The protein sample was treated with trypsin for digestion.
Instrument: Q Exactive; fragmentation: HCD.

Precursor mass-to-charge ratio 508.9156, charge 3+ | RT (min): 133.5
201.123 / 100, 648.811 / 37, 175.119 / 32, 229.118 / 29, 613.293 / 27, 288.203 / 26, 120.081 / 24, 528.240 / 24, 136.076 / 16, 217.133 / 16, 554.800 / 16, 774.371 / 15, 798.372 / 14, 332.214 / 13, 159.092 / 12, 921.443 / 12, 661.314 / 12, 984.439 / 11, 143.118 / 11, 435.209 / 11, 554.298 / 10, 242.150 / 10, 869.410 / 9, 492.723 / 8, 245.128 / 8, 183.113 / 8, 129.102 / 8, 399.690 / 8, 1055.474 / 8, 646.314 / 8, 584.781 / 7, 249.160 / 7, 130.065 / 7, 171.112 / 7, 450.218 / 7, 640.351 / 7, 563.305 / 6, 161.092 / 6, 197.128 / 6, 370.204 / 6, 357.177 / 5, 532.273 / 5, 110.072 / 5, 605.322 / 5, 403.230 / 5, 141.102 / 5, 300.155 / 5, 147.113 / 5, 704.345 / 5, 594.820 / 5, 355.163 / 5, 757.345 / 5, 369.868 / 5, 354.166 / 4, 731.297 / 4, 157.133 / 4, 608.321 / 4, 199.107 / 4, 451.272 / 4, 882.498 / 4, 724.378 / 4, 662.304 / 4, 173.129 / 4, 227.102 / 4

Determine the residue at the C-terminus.
Arginine, written R.

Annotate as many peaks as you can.
175.119 is y1 +R, 403.230 is y3 +LD, 532.273 is y4 +E, 661.314 is y5 +E, 798.372 is y6 +H, 399.690 is y6(2+), 869.410 is y7 +A, 435.209 is y7(2+), 984.439 is y8 +D, 492.723 is y8(2+), 1055.474 is y9 +A, 528.240 is y9(2+), 584.781 is y10(2+) +L, 613.293 is y11(2+) +G, 648.811 is y12(2+) +A, 229.118 is b2 +DL, 300.155 is b3 +A, 357.177 is b4 +G, 201.123 is a2, 143.118 is GL-28 internal, 171.112 is GL internal, 242.150 is LAG internal, 110.072 is Imm-H

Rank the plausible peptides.
DLAGLADAHEELDR
Reliability: 0.99
Close rivals: -

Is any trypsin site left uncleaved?
Count: 0.

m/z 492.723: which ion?
The ion y8(2+) gives the peak at m/z 492.723; it corresponds to the last 8 residues (DAHEELDR), charge 2+.

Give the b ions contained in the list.
b2, b3 and b4.